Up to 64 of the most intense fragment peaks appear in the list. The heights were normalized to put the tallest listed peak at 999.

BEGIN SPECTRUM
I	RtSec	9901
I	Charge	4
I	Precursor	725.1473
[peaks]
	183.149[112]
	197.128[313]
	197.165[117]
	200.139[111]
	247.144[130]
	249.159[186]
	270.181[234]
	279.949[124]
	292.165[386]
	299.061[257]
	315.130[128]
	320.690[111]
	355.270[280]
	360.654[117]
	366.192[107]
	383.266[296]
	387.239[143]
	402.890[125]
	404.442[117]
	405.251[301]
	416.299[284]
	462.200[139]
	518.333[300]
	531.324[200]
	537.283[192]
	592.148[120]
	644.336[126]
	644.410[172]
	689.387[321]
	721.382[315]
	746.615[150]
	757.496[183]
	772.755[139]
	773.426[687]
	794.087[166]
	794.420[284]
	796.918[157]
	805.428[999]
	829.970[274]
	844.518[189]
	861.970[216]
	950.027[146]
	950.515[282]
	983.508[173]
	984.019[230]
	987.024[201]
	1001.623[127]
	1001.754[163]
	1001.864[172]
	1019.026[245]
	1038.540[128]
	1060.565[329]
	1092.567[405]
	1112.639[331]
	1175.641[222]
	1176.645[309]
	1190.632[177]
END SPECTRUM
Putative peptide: YKLLPVFANELPAHQGM(+15.99)QSLIDKIR (99%)
PTMs: oxidation on M17; Chemical formula: C132H213N35O36S; Precursor mass error: -1.1 ppm; Explained intensity: 71%; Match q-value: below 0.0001; Protein: Sulfur oxidation protein SoxB (soxB, Q8KDM5); Precursor neutral mass: 2896.560 Da; Stretches of unproven order: Y1-K2, P5-V6, N9-E10, P12-A13, H14-Q15, G16-Q18, K23-R25
Fragment matches: {"internal-PV": 197.128, "y3-NH3++": 200.139, "internal-VF": 247.144, "b2+": 292.165, "internal-ANE": 315.130, "internal-KLL": 355.270, "b3-H2O+": 387.239, "b3+": 405.251, "y3+": 416.299, "internal-FANE": 462.200, "b4+": 518.333, "y4+": 531.324, "y14+++": 537.283, "y11-NH3++": 644.336, "y5+": 644.410, "y12-CH4SO++": 689.387, "y12++": 721.382, "y6+": 757.496, "y14-CH4SO++": 773.426, "y21+++": 794.087, "y21+++ isotope": 794.420, "y14-NH3++": 796.918, "y14++": 805.428, "y15-CH4SO++": 829.970, "y7+": 844.518, "y15++": 861.970, "y17++": 983.508, "y18++": 1019.026, "y19-CH4SO++": 1060.565, "y19++": 1092.567, "y10-CH4SO+": 1112.639, "b10+": 1175.641, "y10+": 1176.645, "y21++": 1190.632}

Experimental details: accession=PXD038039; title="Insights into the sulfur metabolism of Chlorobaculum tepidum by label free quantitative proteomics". The sample originates from Chlorobaculum tepidum TLS. Protein cleavage by trypsin. Precursor fragmentation: HCD.